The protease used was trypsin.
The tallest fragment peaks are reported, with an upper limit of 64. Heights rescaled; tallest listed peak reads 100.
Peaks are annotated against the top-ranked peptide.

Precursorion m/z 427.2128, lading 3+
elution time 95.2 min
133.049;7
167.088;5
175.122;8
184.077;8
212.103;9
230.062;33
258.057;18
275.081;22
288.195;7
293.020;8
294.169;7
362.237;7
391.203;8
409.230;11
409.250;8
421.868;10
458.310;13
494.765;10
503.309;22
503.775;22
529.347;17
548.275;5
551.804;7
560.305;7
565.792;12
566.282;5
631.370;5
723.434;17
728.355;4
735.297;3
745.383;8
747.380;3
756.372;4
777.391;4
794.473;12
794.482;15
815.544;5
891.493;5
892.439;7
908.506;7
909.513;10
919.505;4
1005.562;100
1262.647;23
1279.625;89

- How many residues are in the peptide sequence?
  A total of 11 residues.

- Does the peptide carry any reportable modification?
  Yes. Modification list: carbamidomethylation on C1 and carbamidomethylation on H6.

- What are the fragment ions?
  * 175.122 = y1
* 212.103 = internal-NP
* 258.057 = b2-NH3
* 275.081 = b2
* 458.310 = y4
* 494.765 = y9-NH3^2
* 529.347 = y5
* 560.305 = y10^2
* 723.434 = y6
* 794.473 = y7
* 891.493 = y8-NH3
* 908.506 = y8
* 1005.562 = y9
* 1279.625 = p

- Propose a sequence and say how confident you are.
  C[Carbamidomethyl]NPNAH[Carbamidomethyl]AGIIR [0.90]

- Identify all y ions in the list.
  y1, y4, y5, y6, y7, y8, y9 and y10.

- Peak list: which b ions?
  b2.

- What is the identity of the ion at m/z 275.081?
  The ion at m/z 275.081 is b2, corresponding to the first 2 residues (CN), charge 1+.

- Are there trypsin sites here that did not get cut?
  No, none.